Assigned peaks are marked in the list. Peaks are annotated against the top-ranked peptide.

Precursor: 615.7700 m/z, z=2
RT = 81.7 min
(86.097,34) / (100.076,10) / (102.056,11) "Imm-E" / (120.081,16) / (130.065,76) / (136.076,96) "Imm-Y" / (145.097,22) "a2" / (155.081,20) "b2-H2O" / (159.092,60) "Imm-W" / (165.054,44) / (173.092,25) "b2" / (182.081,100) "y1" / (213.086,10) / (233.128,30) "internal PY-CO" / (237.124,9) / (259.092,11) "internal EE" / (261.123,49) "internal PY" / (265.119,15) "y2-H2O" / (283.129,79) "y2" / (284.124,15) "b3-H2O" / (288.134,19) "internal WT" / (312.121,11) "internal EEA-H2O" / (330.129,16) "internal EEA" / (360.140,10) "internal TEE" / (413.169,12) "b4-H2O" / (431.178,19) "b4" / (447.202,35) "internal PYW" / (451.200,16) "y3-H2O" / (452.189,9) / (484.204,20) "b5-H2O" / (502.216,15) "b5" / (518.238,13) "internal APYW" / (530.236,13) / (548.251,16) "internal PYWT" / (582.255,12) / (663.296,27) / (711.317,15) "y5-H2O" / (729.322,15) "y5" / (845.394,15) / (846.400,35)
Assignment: ATEEAPYWTY
Assignment confidence: near certain
Modified residues: none | Precursor mass error: +1.1 ppm | Matched intensity: 71% | Backbone bonds with an ion: 5 of 9 | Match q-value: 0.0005 | Protein: Cholinephosphotransferase 1 (CHPT1, Q8WUD6) | Position in protein: 88-97 | Organism: Homo sapiens | Observed mass: 1229.525 Da | Order not fixed by the main ion series: A1-T2, P6-W8

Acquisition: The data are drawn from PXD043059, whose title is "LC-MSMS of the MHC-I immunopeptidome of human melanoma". Sample from Homo sapiens. Sample conditions: extract: MHC class I immunoprecipitated peptides. There was no protease digestion in this experiment. The instrument in this experiment was orbitrap.